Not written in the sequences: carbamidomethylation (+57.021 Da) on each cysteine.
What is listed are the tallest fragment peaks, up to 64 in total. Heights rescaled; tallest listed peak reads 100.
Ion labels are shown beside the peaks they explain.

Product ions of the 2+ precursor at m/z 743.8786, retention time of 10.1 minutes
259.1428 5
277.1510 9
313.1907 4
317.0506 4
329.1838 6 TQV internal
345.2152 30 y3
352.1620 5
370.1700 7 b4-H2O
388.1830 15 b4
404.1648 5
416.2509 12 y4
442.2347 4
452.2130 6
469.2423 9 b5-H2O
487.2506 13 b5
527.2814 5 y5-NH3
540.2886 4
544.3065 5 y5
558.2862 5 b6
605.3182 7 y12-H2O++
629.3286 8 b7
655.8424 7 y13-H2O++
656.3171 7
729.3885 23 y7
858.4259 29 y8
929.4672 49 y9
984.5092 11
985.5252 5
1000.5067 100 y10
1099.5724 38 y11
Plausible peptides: {"ASTQVAAEGQQAPTK": 0.99}
Mods: none
Elemental formula: C61H103N19O24
Calculated monoisotopic mass: 1485.7423 Da
From protein: Phosphoenolpyruvate carboxykinase [GTP] (pckG, Q1DCV2)
Taxon: Myxococcus xanthus
Neutral mass: 1485.743 Da

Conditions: The biological source of the sample is Myxococcus xanthus DK 1622. Sample conditions: strain: DK1622 background; material: cells. Protease for the digest: trypsin. Which instrument and fragmentation? Orbitrap Exploris 480 and HCD.